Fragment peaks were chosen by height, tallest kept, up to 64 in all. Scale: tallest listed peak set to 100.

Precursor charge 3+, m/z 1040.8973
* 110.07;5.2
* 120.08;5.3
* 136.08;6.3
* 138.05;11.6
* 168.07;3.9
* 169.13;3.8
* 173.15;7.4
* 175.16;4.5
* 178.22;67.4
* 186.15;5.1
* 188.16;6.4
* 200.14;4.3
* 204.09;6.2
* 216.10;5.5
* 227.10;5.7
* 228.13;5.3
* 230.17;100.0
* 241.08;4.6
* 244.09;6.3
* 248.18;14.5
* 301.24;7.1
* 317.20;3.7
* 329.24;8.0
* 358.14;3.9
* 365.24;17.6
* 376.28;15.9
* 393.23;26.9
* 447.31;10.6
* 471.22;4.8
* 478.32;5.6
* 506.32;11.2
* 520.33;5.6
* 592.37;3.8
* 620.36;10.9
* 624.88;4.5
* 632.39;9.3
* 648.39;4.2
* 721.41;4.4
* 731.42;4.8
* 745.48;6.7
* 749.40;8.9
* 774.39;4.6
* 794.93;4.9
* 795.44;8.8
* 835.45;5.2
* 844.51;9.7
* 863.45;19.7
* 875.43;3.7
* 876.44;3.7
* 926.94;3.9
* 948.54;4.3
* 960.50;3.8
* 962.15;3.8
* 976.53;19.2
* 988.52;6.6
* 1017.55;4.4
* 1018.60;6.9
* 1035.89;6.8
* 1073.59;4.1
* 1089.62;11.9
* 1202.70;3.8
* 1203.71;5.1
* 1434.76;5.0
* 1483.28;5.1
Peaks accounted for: {"imm Y": 136.08, "intact tag": 230.17, "internal NEN": 358.14, "a1": 365.24, "y1": 376.28, "b1": 393.23, "y2": 447.31, "internal INEN": 471.22, "a2": 478.32, "b2": 506.32, "a3": 592.37, "b3": 620.36, "y4": 632.39, "y11-H2O++": 721.41, "y5": 745.48, "b4": 749.40, "y12++": 794.93, "y12++ iso1": 795.44, "a5": 835.45, "b5": 863.45, "a6": 948.54, "b6": 976.53, "y7": 1018.60, "b7": 1089.62, "b8": 1202.70, "b8 iso1": 1203.71}
Best hit: (tmt)-YINENLIINTDELGRDC(cam)LINAAK(tmt), 99%
Molecular formula: C130[13C]8H228N34[15N]2O43S
Precursor error: +0.3 ppm
Matched intensity: 55%
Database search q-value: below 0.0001
Protein: T-complex protein 1 subunit alpha (Tcp1, P11983)
Protein's organism: Mus musculus

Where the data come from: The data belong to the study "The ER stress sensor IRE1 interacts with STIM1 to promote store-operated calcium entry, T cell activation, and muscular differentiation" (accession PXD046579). Sample source (organism): Mus musculus. Sample conditions: strain: mouse embryonic fibroblasts; material: cells; medium: 25 mM glucose medium; extract: Fe-NTA phosphopeptide enrichment; mixed genotypes: IRE1 knockout and IRE1 knockout with IRE1-HA re-expression. Proteolytic enzyme: trypsin. Mass spectrometer Orbitrap Fusion Lumos, fragmentation HCD.